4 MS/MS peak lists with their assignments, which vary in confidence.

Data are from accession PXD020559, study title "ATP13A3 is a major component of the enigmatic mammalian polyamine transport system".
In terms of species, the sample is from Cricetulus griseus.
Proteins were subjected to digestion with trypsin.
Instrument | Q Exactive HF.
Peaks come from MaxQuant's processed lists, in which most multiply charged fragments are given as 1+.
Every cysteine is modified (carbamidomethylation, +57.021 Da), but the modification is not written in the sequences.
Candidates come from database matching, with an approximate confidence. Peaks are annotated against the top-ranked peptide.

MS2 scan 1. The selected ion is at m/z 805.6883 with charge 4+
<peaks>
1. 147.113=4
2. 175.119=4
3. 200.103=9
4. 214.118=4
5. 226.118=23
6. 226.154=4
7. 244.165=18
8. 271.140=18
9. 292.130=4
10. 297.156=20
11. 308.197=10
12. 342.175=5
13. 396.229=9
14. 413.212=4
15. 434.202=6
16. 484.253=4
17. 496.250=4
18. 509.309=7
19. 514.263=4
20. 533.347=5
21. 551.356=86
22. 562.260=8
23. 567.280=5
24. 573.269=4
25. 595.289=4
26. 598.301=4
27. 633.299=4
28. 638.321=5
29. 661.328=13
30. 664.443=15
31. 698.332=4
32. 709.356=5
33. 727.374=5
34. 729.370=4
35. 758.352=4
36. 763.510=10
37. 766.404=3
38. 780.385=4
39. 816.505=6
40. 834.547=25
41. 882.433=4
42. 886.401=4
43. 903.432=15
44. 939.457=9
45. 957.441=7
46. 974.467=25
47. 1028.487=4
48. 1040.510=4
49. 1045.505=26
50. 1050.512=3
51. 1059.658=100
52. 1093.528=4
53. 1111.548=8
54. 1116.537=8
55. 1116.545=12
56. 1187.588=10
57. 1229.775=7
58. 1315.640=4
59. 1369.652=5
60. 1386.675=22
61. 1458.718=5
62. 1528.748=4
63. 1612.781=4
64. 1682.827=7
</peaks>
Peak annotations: nothing assigned
Best match: no peptide assigned

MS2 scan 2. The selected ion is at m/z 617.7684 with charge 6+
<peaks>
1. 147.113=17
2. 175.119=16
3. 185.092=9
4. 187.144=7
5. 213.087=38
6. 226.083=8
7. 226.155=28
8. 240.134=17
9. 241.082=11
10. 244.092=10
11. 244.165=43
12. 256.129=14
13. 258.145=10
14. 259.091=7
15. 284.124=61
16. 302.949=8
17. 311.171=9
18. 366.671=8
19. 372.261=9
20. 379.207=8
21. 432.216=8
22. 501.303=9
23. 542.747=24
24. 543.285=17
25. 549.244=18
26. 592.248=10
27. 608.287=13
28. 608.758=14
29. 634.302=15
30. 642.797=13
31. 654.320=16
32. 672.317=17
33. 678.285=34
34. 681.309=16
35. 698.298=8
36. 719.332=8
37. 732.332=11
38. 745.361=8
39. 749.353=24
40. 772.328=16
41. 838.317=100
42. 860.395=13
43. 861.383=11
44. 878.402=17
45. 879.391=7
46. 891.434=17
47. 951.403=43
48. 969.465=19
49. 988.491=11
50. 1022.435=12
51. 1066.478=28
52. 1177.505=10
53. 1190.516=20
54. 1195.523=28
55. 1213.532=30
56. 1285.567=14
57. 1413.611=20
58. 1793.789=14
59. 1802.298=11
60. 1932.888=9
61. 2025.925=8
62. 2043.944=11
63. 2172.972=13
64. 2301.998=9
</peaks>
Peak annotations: nothing assigned
Best match: unknown

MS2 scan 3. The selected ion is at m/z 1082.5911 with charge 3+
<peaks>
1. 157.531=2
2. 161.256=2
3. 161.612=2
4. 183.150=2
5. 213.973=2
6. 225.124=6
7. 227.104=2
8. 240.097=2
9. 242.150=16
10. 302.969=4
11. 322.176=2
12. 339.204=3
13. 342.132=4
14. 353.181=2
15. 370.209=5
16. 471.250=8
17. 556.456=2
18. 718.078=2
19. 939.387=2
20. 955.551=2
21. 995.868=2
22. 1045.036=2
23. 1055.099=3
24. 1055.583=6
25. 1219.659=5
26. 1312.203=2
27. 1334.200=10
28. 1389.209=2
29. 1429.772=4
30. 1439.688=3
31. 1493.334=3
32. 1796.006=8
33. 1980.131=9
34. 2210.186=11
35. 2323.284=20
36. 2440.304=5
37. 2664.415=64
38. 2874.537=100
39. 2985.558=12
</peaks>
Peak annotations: nothing assigned
Best match: not identified

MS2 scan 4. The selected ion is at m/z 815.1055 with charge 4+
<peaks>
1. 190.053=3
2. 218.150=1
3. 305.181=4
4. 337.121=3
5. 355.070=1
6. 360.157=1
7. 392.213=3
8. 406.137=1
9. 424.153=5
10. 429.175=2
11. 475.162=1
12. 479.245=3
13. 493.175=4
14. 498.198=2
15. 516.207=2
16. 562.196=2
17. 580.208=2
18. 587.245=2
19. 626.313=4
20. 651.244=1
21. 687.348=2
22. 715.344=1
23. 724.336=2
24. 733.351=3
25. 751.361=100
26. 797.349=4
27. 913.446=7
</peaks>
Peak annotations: nothing assigned
Best match: none found